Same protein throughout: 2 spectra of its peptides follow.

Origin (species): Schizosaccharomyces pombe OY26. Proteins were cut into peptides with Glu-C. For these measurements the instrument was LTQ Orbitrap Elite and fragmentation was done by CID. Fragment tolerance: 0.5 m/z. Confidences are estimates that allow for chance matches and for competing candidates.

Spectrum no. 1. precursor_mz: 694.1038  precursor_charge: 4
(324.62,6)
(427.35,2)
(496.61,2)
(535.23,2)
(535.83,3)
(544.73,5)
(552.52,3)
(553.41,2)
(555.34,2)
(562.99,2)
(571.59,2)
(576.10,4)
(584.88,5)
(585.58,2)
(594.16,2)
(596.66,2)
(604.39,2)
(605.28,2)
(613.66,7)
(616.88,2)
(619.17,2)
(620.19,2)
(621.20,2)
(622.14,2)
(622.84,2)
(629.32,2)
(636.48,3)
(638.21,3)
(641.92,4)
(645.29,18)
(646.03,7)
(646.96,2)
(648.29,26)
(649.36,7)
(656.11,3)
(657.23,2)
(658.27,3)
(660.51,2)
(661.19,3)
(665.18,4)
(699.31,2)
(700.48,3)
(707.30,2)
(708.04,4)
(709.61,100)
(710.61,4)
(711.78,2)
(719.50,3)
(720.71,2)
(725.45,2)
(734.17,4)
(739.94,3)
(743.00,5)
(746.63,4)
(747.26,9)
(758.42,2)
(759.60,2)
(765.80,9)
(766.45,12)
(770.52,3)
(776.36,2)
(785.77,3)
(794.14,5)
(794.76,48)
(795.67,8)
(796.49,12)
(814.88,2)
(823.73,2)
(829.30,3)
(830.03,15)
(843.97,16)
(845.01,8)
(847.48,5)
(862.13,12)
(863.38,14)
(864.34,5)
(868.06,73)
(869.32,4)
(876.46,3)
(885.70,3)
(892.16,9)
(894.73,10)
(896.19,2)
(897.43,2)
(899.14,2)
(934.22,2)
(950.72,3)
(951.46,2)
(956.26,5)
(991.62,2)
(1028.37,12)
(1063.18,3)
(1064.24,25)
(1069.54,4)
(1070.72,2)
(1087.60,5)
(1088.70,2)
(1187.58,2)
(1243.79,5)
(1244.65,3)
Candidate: TADTFISHLTVGIGAGQLKSGAPC[Carbamidomethyl]RSE
ID confidence: 0.99
Assignments:
y12++ 645.29
y5 648.29
y14++ or b22+++ 709.61
y15++ 765.80
y7 776.36
y16++ 794.76
y17++ 843.97
y8 863.38
y8 iso1 864.34
y25+++ 868.06
b18++ 892.16
y18++ 894.73
y9 991.62
b21++ 1028.37

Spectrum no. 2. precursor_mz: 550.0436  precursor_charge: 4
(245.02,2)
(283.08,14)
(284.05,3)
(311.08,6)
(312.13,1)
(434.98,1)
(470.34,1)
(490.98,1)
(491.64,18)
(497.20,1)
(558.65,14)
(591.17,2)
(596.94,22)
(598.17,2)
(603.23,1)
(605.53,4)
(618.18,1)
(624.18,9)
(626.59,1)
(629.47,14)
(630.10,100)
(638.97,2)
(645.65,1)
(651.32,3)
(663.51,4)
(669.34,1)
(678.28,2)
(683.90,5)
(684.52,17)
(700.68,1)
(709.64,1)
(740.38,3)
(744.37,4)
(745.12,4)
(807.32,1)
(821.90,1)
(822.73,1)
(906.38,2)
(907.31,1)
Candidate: FYVDGKYDLDIKAAKPKPE
ID confidence: 0.99
Assignments:
y2 245.02
a2 283.08
b2 311.08
y9++ 491.64
y15+++ 558.65
y16+++ or y11-NH3++ 596.94
y11++ 605.53
y17+++ 630.10
y6-H2O 651.32
b18+++ or y18+++ 684.52
y7 740.38
y13++ 744.37

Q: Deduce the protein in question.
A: Enolase 1-1 (eno101, P40370).

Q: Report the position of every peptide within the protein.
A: FYVDGKYDLDIKAAKPKPE (252-270), TADTFISHLTVGIGAGQLKSGAPCRSE (378-404).

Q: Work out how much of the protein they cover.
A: Coverage 10% (46/439 residues).